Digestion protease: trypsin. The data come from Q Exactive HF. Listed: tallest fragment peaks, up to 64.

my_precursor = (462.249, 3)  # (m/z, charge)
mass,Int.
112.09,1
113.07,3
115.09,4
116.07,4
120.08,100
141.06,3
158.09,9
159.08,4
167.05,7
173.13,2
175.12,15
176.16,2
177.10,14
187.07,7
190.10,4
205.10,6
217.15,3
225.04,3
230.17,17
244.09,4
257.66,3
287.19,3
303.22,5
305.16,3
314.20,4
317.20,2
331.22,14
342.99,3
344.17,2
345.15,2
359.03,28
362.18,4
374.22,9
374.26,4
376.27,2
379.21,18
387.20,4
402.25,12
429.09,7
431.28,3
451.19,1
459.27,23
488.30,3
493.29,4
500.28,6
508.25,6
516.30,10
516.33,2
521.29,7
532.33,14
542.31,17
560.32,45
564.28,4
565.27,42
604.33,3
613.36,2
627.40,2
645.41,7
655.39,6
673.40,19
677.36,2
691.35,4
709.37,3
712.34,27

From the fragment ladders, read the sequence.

The precursor at m/z 462.249, charge 3+, has a neutral mass of 1383.725 Da.

y ladder (C-terminus first), start = water + proton (19.018):
y1 175.12: +156.10 = R
y3 379.21: +204.09 = a gap, perhaps F + G
y4 508.25: +129.04 = E
y5 565.27: +57.02 = G
y6 712.34: +147.07 = F
Intact peptide (MH+) less the final y ion: 672.39 = a gap, left open

b ladder, starting at 1.007 for a proton, read from the N-terminus:
b1 331.22: +330.21 = T with the terminal +229.16
b2 402.25: +71.03 = A
b3 459.27: +57.02 = G
b4 560.32: +101.05 = T
b5 673.40: +113.08 = L/I

Reading, N- to C-terminus: (tmt)-TAGTLFGE[gap 204.09]R (unresolved stretches are given as masses). Any L could be I.

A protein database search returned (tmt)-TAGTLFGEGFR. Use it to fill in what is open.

The gap of 204.09 is GF, calculated 204.090.
Calculated mass 1383.735 Da; observed 1383.725 Da.

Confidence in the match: high, 99%
Marked peaks:
  112.09 imm R-NH3
  120.08 imm F
  141.06 internal GT-H2O
  158.09 y1-NH3
  159.08 internal GT
  175.12 y1
  177.10 internal FG-CO
  187.07 internal GE
  205.10 internal FG
  230.17 intact tag
  244.09 internal GEG
  303.22 a1
  305.16 y2-NH3
  331.22 b1
  362.18 y3-NH3
  374.26 a2
  379.21 y3
  402.25 b2
  431.28 a3
  459.27 b3
  508.25 y4
  532.33 a4
  542.31 b4-H2O
  560.32 b4
  565.27 y5
  645.41 a5
  655.39 b5-H2O
  673.40 b5
  712.34 y6